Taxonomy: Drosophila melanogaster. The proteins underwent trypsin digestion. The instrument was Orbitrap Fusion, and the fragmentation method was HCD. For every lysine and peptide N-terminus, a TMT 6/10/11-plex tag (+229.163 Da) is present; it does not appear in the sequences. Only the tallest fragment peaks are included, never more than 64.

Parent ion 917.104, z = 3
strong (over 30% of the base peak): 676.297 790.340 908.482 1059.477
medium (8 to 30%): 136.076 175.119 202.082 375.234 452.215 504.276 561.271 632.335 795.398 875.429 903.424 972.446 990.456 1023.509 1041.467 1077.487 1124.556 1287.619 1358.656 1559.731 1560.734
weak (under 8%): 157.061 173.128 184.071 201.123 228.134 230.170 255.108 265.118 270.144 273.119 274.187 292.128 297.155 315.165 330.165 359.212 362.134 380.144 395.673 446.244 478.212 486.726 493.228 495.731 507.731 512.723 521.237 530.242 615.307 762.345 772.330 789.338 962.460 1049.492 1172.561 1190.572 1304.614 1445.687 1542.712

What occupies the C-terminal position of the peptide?
R, that is, arginine.

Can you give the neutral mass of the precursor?
Using (m/z − 1.00728) × 3, the mass is 2748.290 Da.

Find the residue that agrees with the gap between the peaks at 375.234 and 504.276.
The gap is 129.042, which matches glutamate (E), residue mass 129.043.

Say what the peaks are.
* 790.340 = b5+
* 676.297 = b4+
* 1059.477 = b8-H2O+
* 908.482 = y7+
* 1124.556 = y9+
* 903.424 = b6+
* 1287.619 = y10+
* 795.398 = y6+
* 1077.487 = b8+
* 1023.509 = y8+
* 990.456 = b7+
* 561.271 = b3+
* 136.076 = Imm-Y
* 175.119 = y1+
* 632.335 = y5+
* 875.429 = a6+
* 972.446 = b7-H2O+
* 375.234 = y3+
* 1358.656 = y11+
* 1560.734 = y13+ M+1
* 202.082 = internal-NS
* 504.276 = y4+
* 1559.731 = y13+
* 1445.687 = y12+
* 173.128 = internal-LS-CO
* 359.212 = b1+
* 230.170 = cleaved tag
* 1190.572 = b9+
* 201.123 = internal-LS
* 1049.492 = a8+
* 274.187 = y2+
* 762.345 = a5+
* 1172.561 = b9-H2O+
* 273.119 = internal-NSA
* 446.244 = b2+
* 380.144 = internal-YTD
* 297.155 = internal-NLS-H2O
* 1542.712 = y13-NH3+
* 228.134 = internal-NL
* 292.128 = internal-YQ
* 962.460 = a7+
* 315.165 = internal-NLS
* 330.165 = internal-TDL
* 1304.614 = b10+
* 772.330 = b5-H2O+
* 362.134 = internal-YTD-H2O
* 184.071 = internal-NS-H2O
* 615.307 = y5-NH3+
* 255.108 = internal-NSA-H2O
* 265.118 = internal-YT
* 493.228 = internal-YTDL

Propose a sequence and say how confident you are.
ESDDNLSSINSAYTDLYQETVR
Confidence in the match: very high